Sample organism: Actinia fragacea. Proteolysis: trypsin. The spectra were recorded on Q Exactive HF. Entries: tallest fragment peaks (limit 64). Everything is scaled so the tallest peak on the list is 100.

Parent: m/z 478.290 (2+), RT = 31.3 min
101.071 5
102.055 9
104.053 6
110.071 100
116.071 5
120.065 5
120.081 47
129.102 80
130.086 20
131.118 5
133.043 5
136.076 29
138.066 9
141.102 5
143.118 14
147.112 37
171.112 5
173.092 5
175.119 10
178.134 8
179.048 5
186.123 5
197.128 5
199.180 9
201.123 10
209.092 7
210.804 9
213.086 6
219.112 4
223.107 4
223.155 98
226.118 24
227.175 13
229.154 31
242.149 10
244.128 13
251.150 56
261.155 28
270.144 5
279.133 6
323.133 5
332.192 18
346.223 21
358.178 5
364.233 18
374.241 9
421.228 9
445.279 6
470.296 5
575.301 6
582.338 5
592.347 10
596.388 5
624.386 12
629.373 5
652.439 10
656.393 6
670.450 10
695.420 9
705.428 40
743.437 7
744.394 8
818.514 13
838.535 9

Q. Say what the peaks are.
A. imm. H = 110.071; imm. F = 120.081; y1-18 = 129.102; y1-17 = 130.086; y1 = 147.112; internal IL-28 = 199.180; internal FA = 219.112; a2 = 223.155; internal IL = 227.175; y2-17 = 244.128; b2 = 251.150; y2 = 261.155; y3 = 332.192; b3-18 = 346.223; b3 = 364.233; internal LLF = 374.241; internal LLFA = 445.279; y5 = 592.347; a5 = 596.388; b5 = 624.386; b6 = 695.420; y6 = 705.428; y7 = 818.514

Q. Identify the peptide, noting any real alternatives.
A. HILLFANK (0.99)

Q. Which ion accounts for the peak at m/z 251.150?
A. Ion: b2. m/z: 251.150. Corresponds to the first 2 residues (HI), charge 1+.

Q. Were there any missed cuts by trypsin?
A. The peptide contains none.